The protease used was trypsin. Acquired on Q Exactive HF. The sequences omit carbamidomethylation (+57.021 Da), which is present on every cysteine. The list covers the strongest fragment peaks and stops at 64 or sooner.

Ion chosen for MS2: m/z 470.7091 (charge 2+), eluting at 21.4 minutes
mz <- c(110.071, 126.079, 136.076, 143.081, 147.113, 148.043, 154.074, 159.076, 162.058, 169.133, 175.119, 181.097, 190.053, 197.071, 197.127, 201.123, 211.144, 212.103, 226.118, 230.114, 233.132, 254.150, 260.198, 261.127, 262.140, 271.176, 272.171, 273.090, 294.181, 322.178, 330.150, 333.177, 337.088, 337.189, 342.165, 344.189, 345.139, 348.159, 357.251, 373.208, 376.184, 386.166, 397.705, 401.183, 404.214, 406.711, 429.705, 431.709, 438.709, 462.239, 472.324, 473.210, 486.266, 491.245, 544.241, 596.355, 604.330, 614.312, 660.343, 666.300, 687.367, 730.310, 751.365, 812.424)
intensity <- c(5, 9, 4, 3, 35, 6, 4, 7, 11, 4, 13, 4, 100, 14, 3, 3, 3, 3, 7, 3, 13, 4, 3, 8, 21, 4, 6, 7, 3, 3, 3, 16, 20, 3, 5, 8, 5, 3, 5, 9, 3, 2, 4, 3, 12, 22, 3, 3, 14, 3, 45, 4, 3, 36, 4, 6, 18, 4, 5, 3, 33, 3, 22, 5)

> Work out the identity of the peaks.
190.053: b(1), 147.113: y(1), 687.367: y(6)-CH4SO, 751.365: y(6), 337.088: b(2), 604.330: y(5), 438.709: precursor-CH4SO 2+, 404.214: y(3), 162.058: a(1), 344.189: y(6)-CH4SO 2+, 273.090: b(2)-CH4SO, 376.184: y(6) 2+, 330.150: internal M(+15.99)SI-H2O, 730.310: b(6)-CH4SO, 348.159: internal M(+15.99)SI

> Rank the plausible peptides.
1) (+42.01)-M(+15.99)M(+15.99)SIQEK (85%)

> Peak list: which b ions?
b1 and b2.

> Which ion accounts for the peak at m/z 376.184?
Peak m/z 376.184 -> y(6) 2+: the last 6 residues (MSIQEK), charge 2+.

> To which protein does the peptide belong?
N-acetyltransferase ESCO1 (ESCO1, Q5FWF5), residues 1 to 7.

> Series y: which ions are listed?
y1, y3, y5 and y6.